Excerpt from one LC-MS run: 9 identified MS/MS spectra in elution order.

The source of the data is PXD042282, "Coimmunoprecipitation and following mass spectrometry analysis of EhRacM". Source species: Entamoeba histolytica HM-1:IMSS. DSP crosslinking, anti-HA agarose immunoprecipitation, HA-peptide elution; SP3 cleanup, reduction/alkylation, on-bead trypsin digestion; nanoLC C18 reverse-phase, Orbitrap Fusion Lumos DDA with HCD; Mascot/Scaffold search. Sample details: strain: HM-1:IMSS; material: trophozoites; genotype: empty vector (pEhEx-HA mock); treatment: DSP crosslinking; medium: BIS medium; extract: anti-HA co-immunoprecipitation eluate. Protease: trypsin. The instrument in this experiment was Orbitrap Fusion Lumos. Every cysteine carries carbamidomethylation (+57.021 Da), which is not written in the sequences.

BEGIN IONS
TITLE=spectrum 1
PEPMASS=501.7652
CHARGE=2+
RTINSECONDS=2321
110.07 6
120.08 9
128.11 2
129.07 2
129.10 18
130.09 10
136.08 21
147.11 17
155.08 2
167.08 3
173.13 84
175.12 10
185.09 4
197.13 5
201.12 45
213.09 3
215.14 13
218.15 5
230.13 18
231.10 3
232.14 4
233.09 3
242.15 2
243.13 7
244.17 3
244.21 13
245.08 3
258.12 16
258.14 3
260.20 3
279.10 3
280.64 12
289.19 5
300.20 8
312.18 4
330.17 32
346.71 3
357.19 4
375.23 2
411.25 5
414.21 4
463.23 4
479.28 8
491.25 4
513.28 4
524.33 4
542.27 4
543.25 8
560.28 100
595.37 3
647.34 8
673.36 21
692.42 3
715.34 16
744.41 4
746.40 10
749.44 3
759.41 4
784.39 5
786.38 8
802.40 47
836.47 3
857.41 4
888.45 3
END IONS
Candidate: SIEIPSNSR
Estimated probability: 99%
Theoretical neutral mass: 1001.5142 Da
Intensity explained: 57%
Measured neutral mass: 1001.516 Da
Order taken from the database: S1-I2, S6-S8
Ions assigned:
175.12: y1
463.23: y4
560.28: y5
280.64: y5^2+
673.36: y6
802.40: y7
201.12: b2
330.17: b3
542.27: y5-H2O
543.25: y5-NH3
784.39: y7-H2O
173.13: a2
167.08: int(PS-H2O)
185.09: int(PS)
215.14: int(IE-CO)
243.13: int(IE)
Looks chimeric with: EEYDESGPAIVHR [z=3] - y2 312.18, y3 411.25, y4 524.33, y5 595.37, y6 692.42, y7 749.44, y8 836.47

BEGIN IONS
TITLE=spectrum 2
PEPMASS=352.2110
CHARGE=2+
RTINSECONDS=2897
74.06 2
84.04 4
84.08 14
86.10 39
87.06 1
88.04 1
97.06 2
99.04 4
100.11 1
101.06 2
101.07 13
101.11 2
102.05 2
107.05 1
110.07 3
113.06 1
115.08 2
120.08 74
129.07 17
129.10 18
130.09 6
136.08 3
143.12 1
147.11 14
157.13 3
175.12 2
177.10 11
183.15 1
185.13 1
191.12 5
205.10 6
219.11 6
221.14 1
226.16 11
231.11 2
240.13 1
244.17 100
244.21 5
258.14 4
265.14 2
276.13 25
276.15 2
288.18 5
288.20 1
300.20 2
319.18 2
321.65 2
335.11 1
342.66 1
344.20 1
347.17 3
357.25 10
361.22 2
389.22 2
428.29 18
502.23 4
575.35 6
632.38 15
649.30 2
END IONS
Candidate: AGFAIPK
Estimated probability: 99%
Theoretical neutral mass: 702.4065 Da
Intensity explained: 87%
Measured neutral mass: 702.407 Da
Order taken from the database: none
Ions assigned:
147.11: y1
244.17: y2
357.25: y3
428.29: y4
575.35: y5
288.18: y5^2+
632.38: y6
129.07: b2
276.13: b3
347.17: b4
129.10: y1-H2O
130.09: y1-NH3
226.16: y2-H2O
101.07: a2
319.18: a4
157.13: int(AI-CO)
177.10: int(GF-CO)
185.13: int(AI)
191.12: int(FA-CO)
205.10: int(GF)
219.11: int(FA)
389.22: int(GFAI)
84.08: immonium K-NH3
86.10: immonium L/I
101.11: immonium K
120.08: immonium F

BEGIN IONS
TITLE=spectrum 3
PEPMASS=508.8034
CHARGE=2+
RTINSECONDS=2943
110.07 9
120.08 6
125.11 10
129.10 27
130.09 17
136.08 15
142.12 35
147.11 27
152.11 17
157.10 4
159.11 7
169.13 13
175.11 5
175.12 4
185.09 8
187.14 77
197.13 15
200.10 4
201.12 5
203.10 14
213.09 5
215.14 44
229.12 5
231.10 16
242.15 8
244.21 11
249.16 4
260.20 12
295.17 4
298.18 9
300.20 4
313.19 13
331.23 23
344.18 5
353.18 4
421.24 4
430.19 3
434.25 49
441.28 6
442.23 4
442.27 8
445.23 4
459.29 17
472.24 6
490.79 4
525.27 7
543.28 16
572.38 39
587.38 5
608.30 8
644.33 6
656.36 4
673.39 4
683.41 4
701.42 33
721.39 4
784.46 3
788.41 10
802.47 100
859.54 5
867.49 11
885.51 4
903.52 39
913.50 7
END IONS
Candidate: LTTEIQALK
Estimated probability: 99%
Theoretical neutral mass: 1015.5914 Da
Intensity explained: 66%
Measured neutral mass: 1015.592 Da
Order taken from the database: none
Ions assigned:
147.11: y1
260.20: y2
331.23: y3
459.29: y4
572.38: y5
701.42: y6
802.47: y7
903.52: y8
215.14: b2
445.23: b4
129.10: y1-H2O
130.09: y1-NH3
441.28: y4-H2O
442.27: y4-NH3
683.41: y6-H2O
784.46: y7-H2O
885.51: y8-H2O
197.13: b2-H2O
298.18: b3-H2O
187.14: a2
175.11: int(TT-CO)
185.09: int(TT-H2O)
200.10: int(QA)
203.10: int(TT)
213.09: int(TE-H2O)
231.10: int(TE)
242.15: int(IQ)
313.19: int(IQA)
344.18: int(TEI)
442.23: int(EIQA)
472.24: int(TEIQ)

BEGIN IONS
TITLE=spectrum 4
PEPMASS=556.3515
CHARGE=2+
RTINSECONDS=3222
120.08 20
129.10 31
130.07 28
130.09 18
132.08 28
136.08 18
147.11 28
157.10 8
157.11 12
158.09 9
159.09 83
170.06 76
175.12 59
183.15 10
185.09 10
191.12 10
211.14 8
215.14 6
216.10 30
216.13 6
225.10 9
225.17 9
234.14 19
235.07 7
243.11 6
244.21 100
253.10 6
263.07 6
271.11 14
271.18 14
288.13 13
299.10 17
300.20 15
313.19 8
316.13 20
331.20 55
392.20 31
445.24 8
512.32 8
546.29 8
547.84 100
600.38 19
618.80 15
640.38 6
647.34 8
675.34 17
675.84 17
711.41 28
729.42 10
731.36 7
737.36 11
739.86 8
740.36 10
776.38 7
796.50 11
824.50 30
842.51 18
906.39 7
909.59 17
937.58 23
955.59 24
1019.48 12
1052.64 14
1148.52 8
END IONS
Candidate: RLLEGAALLR
Estimated probability: 99%
Theoretical neutral mass: 1110.6873 Da
Intensity explained: 30%
Measured neutral mass: 1110.688 Da
Order taken from the database: G5-A6
Ions assigned:
175.12: y1
600.38: y6
729.42: y7
842.51: y8
955.59: y9
512.32: b4
640.38: b6
711.41: b7
824.50: b8
937.58: b9
157.11: y1-H2O
158.09: y1-NH3
271.18: y2-NH3
796.50: a8
909.59: a9
547.84: p-NH3^2+
313.19: int(GAAL)

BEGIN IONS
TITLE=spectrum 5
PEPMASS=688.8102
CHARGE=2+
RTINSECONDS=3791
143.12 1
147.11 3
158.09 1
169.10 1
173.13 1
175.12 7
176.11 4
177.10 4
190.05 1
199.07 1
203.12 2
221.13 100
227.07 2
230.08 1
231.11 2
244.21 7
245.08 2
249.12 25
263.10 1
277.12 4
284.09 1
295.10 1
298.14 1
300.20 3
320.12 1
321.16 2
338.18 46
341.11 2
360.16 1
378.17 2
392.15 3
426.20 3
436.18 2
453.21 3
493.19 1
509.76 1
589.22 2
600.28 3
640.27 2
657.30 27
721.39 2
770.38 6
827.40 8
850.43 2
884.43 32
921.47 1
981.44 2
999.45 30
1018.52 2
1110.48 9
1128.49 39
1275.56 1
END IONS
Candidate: TFEDGGIGFDYR
Estimated probability: 99%
Theoretical neutral mass: 1375.6044 Da
Intensity explained: 89%
Measured neutral mass: 1375.606 Da
Order taken from the database: none
Ions assigned:
175.12: y1
338.18: y2
453.21: y3
600.28: y4
657.30: y5
770.38: y6
827.40: y7
884.43: y8
999.45: y9
1128.49: y10
1275.56: y11
249.12: b2
378.17: b3
493.19: b4
158.09: y1-NH3
321.16: y2-NH3
436.18: y3-NH3
640.27: y5-NH3
981.44: y9-H2O
1110.48: y10-H2O
231.11: b2-H2O
360.16: b3-H2O
589.22: b6-H2O
221.13: a2
227.07: int(ED-H2O)
230.08: int(DGG)
245.08: int(ED)
263.10: int(FD)
277.12: int(FE)
320.12: int(GFD)
392.15: int(FED)

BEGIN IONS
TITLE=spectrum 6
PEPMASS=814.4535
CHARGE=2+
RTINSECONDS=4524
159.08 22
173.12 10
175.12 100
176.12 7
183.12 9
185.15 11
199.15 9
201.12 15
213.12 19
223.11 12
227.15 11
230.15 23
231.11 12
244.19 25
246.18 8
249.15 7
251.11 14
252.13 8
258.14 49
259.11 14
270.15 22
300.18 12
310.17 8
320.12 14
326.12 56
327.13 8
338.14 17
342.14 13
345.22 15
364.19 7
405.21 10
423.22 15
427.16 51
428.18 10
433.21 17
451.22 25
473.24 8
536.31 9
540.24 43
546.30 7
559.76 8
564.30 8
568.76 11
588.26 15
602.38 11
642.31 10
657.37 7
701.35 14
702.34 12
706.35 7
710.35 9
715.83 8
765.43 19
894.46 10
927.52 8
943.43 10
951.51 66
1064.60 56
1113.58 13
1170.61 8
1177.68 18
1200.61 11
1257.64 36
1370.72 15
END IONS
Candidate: ISSYILGEYGSLVVK
Estimated probability: 90%
Theoretical neutral mass: 1626.8869 Da
Intensity explained: 23%
Measured neutral mass: 1626.892 Da
Order taken from the database: I1-S2, S3-Y4, G7-V13, V14-K15
Ions assigned:
246.18: y2
951.51: y9
1064.60: y10
1177.68: y11
201.12: b2
451.22: b4
564.30: b5
270.15: b3-H2O
433.21: b4-H2O
423.22: a4
536.31: a5
364.19: int(SYI)

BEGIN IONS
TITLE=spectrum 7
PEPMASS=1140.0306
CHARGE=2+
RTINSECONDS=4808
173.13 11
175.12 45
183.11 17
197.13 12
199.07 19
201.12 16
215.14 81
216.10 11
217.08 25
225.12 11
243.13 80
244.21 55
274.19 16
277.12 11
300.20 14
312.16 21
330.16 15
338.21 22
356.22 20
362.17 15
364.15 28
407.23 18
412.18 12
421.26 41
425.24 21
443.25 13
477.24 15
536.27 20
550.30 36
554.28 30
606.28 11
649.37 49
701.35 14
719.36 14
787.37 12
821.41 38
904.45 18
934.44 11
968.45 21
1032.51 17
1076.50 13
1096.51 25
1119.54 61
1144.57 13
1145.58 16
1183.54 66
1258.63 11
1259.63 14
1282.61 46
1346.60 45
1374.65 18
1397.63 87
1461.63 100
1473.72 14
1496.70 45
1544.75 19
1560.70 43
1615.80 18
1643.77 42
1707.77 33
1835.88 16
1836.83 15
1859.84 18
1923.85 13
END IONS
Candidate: EILSEFVDYSQM(ox)GDVEFVR
Estimated probability: 99%
Theoretical neutral mass: 2278.0464 Da
Intensity explained: 79%
Measured neutral mass: 2278.047 Da
Order taken from the database: E1-I2, Y9-S10, G13-D14
Ions assigned:
175.12: y1
274.19: y2
421.26: y3
550.30: y4
649.37: y5
821.41: y7
968.45: y8
1346.60: y11
1461.63: y12
1560.70: y13
1707.77: y14
1923.85: y16
243.13: b2
356.22: b3
443.25: b4
719.36: b6
1183.54: b10
904.45: y8-CH4SO
1032.51: y9-CH4SO
1119.54: y10-CH4SO
1282.61: y11-CH4SO
1397.63: y12-CH4SO
1496.70: y13-CH4SO
1643.77: y14-CH4SO
1859.84: y16-CH4SO
225.12: b2-H2O
338.21: b3-H2O
425.24: b4-H2O
554.28: b5-H2O
701.35: b6-H2O
215.14: a2
173.13: int(LS-CO)
183.11: int(LS-H2O)
199.07: int(SE-H2O)
201.12: int(LS)
216.10: int(SQ)
217.08: int(SE)
277.12: int(EF)
312.16: int(LSE-H2O)
330.16: int(LSE)
362.17: int(FVD)
364.15: int(SEF)
477.24: int(LSEF)

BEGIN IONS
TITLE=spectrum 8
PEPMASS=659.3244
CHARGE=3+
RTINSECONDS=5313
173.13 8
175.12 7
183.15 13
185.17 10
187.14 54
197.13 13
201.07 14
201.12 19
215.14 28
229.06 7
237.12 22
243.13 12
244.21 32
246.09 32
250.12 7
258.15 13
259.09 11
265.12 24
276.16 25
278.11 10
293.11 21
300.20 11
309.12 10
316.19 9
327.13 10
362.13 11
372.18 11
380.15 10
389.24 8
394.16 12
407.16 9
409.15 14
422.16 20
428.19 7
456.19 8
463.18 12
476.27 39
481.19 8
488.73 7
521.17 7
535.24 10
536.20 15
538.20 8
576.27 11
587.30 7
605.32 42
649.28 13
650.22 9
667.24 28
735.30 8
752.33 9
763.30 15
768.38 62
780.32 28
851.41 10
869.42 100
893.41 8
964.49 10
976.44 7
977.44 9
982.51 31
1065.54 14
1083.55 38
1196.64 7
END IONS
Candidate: MNYEELITLTYESIEK
Estimated probability: 99%
Theoretical neutral mass: 1974.9496 Da
Intensity explained: 83%
Measured neutral mass: 1974.951 Da
Order taken from the database: M1-N2, E15-K16
Ions assigned:
276.16: y2
389.24: y3
476.27: y4
605.32: y5
768.38: y6
869.42: y7
982.51: y8
1083.55: y9
1196.64: y10
246.09: b2
409.15: b3
538.20: b4
667.24: b5
780.32: b6
893.41: b7
258.15: y2-H2O
587.30: y5-H2O
851.41: y7-H2O
964.49: y8-H2O
1065.54: y9-H2O
229.06: b2-NH3
521.17: b4-NH3
650.22: b5-NH3
763.30: b6-NH3
976.44: b8-H2O
752.33: a6
173.13: int(SI-CO)
187.14: int(IT-CO)
197.13: int(IT-H2O)
201.12: int(SI)
215.14: int(IT)
237.12: int(TY-CO)
243.13: int(EL)
250.12: int(NY-CO)
259.09: int(EE)
265.12: int(TY)
278.11: int(NY)
293.11: int(YE)
316.19: int(TLT)
362.13: int(YES-H2O)
372.18: int(EEL)
380.15: int(YES)
394.16: int(TYE)
407.16: int(NYE)
422.16: int(YEE)
481.19: int(TYES)
535.24: int(YEEL)
536.20: int(NYEE)

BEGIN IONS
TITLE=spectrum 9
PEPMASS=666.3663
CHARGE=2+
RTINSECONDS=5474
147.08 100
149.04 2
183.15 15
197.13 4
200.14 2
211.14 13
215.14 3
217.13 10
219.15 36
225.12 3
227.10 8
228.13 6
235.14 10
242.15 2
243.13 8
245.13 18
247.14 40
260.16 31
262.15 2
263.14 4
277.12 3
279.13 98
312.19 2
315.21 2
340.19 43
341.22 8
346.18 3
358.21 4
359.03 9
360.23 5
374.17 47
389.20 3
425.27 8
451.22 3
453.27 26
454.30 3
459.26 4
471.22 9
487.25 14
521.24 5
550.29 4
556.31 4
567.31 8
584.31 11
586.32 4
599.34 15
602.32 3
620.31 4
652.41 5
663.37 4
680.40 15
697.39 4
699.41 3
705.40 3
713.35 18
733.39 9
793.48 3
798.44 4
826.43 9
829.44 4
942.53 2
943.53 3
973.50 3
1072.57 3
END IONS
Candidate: FVLPFEPIELQ
Estimated probability: 99%
Theoretical neutral mass: 1330.7173 Da
Intensity explained: 56%
Measured neutral mass: 1330.718 Da
Order taken from the database: F1-V2, P4-E6, P7-I8
Ions assigned:
147.08: y1
260.16: y2
389.20: y3
599.34: y5
247.14: b2
360.23: b3
733.39: b6
943.53: b8
1072.57: b9
242.15: y2-H2O
243.13: y2-NH3
219.15: a2
705.40: a6
340.19: int(EPI)
358.21: int(LPF)
374.17: int(PFE)
453.27: int(PIEL)
471.22: int(PFEP)
487.25: int(LPFE)
584.31: int(PFEPI)
713.35: int(PFEPIE)